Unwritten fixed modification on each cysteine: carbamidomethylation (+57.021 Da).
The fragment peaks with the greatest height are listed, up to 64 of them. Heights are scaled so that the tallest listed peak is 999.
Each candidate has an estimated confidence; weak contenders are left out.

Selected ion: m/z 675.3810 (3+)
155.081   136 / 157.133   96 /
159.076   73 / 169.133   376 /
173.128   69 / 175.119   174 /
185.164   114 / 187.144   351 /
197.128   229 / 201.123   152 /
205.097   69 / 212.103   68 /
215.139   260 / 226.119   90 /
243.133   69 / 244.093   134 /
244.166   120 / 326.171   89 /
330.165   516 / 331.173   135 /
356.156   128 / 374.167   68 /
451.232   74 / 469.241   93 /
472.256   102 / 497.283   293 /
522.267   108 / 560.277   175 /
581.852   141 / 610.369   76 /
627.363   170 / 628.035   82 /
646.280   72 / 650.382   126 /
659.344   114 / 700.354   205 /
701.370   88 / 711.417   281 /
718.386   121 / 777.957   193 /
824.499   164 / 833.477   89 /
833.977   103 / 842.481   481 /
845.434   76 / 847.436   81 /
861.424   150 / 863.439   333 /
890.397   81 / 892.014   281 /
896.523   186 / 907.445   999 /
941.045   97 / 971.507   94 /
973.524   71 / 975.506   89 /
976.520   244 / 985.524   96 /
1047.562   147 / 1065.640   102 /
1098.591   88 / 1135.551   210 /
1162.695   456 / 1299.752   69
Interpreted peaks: {"y1 +R": 175.12, "y4 +PQP": 497.28, "y5 +L": 610.37, "y6 +T": 711.42, "y7 +I": 824.50, "y10 +GAL": 1065.64, "y11 +P": 1162.70, "y11++": 581.85, "y12 +H": 1299.75, "y12++": 650.38, "y15++ +GVV": 777.96, "y16++ +E": 842.48, "y17++ +V": 892.01, "y18+++ +P": 627.36, "y16-H2O++": 833.48, "internal-PGA": 226.12, "internal-PVE": 326.17, "y16-H2O++ 13C": 833.98}
Potential peptides:
1. GSPVEGVVHPGALITLPQPR, 99%
PTMs: none | Calculated mass: 2023.1215 Da | Precursor error: -0.1 ppm | Bond coverage: 12 of 19 | Neutral mass: 2023.121 Da | Stretches of unproven order: G1-S2, G6-V8, G11-L13, P17-P19

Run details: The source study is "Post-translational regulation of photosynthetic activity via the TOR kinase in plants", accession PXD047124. The sample was prepared from Nicotiana benthamiana. Conditions of this sample: material: leaf; treatment: biotin labelling; time: 2 h; extract: streptavidin enrichment of biotinylated proteins. The digesting enzyme was trypsin. The instrument was Q Exactive, and the fragmentation method was HCD.